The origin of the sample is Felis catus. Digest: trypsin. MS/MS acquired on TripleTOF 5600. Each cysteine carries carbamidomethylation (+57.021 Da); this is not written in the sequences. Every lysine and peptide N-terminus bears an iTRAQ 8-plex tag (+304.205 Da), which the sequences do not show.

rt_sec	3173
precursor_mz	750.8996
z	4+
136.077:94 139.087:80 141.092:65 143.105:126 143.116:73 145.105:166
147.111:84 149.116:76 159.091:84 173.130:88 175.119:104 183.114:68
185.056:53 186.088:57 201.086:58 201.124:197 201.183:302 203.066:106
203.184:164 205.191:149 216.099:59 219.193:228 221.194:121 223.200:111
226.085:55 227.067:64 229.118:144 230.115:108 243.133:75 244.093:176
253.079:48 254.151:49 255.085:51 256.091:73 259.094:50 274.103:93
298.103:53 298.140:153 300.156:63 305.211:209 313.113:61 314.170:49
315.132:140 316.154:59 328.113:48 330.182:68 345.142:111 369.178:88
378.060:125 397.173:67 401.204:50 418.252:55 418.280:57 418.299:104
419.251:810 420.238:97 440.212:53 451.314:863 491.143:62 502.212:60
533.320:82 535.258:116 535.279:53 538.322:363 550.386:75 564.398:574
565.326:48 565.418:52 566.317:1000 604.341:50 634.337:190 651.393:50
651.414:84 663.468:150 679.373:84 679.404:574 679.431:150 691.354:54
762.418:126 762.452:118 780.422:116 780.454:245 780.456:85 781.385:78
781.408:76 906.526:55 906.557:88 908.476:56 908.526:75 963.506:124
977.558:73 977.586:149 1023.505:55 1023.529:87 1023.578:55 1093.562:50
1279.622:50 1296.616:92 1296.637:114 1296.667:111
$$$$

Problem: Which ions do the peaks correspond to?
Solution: y1 = 451.314, y2 = 564.398, y3 = 663.468, y5 = 906.557, y6 = 977.586, b1 = 419.251, b2 = 566.317, b3 = 679.404, b4 = 780.456, b5 = 908.526, b6 = 1023.529, b9 = 1296.637, b4-H2O = 762.452, b7-NH3 = 1093.562, b9-NH3 = 1279.622, a2 = 538.322, a3 = 651.414, int. DS-H2O = 185.056, int. AN = 186.088, int. EA = 201.086, int. SI = 201.124, int. DS = 203.066, int. DL = 229.118, int. IE = 243.133, int. QD = 244.093, int. DSA-H2O = 256.091, int. DSA = 274.103, int. IEA = 314.170, int. SIEA = 401.204, cleaved tag = 305.211

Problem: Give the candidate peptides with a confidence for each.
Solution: NFLTQDSADLDSIEAVANEVLK
Certainty: high